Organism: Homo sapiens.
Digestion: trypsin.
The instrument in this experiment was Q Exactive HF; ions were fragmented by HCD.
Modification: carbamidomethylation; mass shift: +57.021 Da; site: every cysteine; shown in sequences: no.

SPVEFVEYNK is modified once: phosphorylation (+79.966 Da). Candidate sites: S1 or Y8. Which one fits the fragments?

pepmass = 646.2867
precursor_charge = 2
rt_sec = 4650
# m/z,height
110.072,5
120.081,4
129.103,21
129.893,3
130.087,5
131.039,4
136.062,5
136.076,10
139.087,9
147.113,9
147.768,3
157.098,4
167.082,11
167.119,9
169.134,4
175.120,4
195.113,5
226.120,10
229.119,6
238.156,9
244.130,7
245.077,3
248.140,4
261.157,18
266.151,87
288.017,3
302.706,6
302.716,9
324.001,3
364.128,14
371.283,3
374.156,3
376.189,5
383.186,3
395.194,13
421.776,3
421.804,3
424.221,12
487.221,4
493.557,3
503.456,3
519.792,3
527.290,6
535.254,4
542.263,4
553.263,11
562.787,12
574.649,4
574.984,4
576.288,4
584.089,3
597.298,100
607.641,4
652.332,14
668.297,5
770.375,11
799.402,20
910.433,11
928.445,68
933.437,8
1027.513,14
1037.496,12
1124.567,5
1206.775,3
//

Evidence: b3+ at 364.128, y6+ at 799.402 and y7+ at 928.445. Fits S1. Does not fit Y8. The site is S1: S(ph)PVEFVEYNK.

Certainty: 99%
Peak assignments: 147.113 -> y1+ | 261.157 -> y2+ | 424.221 -> y3+ | 553.263 -> y4+ | 652.332 -> y5+ | 799.402 -> y6+ | 928.445 -> y7+ | 1027.513 -> y8+ | 1124.567 -> y9+ | 562.787 -> y9++ | 364.128 -> b3+ | 129.103 -> y1-H2O+ | 130.087 -> y1-NH3+ | 244.130 -> y2-NH3+ | 535.254 -> y4-H2O+ | 910.433 -> y7-H2O+ | 167.082 -> b2-H3PO4+ | 266.151 -> b3-H3PO4+ | 395.194 -> b4-H3PO4+ | 542.263 -> b5-H3PO4+ | 770.375 -> b7-H3PO4+ | 933.437 -> b8-H3PO4+ | 597.298 -> precursor-H3PO4++ | 229.119 -> int VE | 376.189 -> int VEF | 120.081 -> F immonium | 136.076 -> Y immonium